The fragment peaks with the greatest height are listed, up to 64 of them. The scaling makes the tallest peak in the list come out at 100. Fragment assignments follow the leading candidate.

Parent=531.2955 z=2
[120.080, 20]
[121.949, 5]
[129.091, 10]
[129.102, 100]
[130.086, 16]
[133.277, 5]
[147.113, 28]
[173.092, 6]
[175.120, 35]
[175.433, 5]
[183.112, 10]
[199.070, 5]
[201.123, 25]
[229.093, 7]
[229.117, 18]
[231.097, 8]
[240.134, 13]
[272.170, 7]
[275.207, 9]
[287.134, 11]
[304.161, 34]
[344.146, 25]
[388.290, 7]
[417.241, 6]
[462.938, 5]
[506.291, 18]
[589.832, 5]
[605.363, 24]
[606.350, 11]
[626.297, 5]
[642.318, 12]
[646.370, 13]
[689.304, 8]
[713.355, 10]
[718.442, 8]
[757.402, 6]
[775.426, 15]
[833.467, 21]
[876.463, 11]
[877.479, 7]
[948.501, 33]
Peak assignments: 147.113 -> y1 +K, 275.207 -> y2 +K, 506.291 -> y5 +SGS, 605.363 -> y6 +V, 718.442 -> y7 +I, 833.467 -> y8 +D, 417.241 -> y8^2, 948.501 -> y9 +D, 229.117 -> b2 +ID, 344.146 -> b3 +D, 129.102 -> y1-H2O, 130.086 -> y1-NH3, 201.123 -> a2
Peptide: IDDIVSGSKK
Probability: 0.99
Not ruled out: n/a
Modifications: none | Precursor error: +0.0 ppm | Observed mass: 1060.576 Da

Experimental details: Proteins were digested with trypsin. MS/MS acquired on Q Exactive HF.